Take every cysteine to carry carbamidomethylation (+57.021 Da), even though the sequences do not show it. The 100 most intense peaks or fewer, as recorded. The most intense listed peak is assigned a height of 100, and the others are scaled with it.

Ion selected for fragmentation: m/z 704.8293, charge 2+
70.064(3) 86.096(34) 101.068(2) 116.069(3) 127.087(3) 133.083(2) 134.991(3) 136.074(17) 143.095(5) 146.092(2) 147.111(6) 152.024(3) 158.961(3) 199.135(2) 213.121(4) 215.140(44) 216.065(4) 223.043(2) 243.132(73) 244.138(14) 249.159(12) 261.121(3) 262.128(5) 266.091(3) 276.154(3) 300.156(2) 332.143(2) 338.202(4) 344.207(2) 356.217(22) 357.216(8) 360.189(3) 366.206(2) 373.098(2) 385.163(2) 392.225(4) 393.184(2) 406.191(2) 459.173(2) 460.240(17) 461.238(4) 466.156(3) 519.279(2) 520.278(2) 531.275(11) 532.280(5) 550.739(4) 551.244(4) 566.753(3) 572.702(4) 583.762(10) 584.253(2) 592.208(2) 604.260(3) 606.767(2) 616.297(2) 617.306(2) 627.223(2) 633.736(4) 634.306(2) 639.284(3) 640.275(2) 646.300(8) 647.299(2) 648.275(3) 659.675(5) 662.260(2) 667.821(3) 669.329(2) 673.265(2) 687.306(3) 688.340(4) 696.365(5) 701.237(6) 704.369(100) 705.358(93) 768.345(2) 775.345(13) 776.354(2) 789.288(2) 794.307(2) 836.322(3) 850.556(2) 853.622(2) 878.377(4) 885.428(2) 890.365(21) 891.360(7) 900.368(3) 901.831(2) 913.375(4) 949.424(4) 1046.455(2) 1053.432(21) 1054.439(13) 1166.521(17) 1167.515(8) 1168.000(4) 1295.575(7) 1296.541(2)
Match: IELYDEDAPSEK
Confidence: 0.99
Other contenders: none
Elemental formula: C61H93N13O25
Calculated mass: 1407.6406 Da
Mass error: +2.5 ppm
Matched intensity: 51%
Bond coverage: 11 of 11
Protein match: Dimethyl sulfoxide reductase (dmsA, I3R6N6)
Location: 650-661
Measured neutral mass: 1407.644 Da
Peak assignments: 147.11 is y1; 276.15 is y2; 460.24 is y4; 531.28 is y5; 646.30 is y6; 775.35 is y7; 890.37 is y8; 1053.43 is y9; 1166.52 is y10; 583.76 is y10^2+; 1295.58 is y11; 648.28 is y11^2+; 243.13 is b2; 356.22 is b3; 519.28 is b4; 634.31 is b5; 878.38 is b7; 949.42 is b8; 1046.46 is b9; 639.28 is y11-H2O^2+; 338.20 is b3-H2O; 616.30 is b5-H2O; 215.14 is a2; 70.06 is imm P; 86.10 is imm L/I; 136.07 is imm Y; 244.14 is b2 isotope; 532.28 is y5 isotope; 647.30 is y6 isotope; 776.35 is y7 isotope; 891.36 is y8 isotope; 1054.44 is y9 isotope; 1167.52 is y10 isotope

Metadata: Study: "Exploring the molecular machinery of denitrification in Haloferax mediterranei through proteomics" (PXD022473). The sample was prepared from Haloferax mediterranei ATCC 33500. Recorded for this sample: strain: R-4 (ATCC 33500); material: membrane fraction (detergent micelles); genotype: wild type; treatment: anaerobic with 50 mM nitrate (denitrifying); time: 6 days anaerobic incubation; medium: 20% salt water with 0.5% yeast extract; extract: Triton X-100 solubilised membrane proteins; method: reversed-phase peptide LC, positive ESI QTOF, Auto MS/MS. Cleavage enzyme: trypsin. The experiment used CID for fragmentation.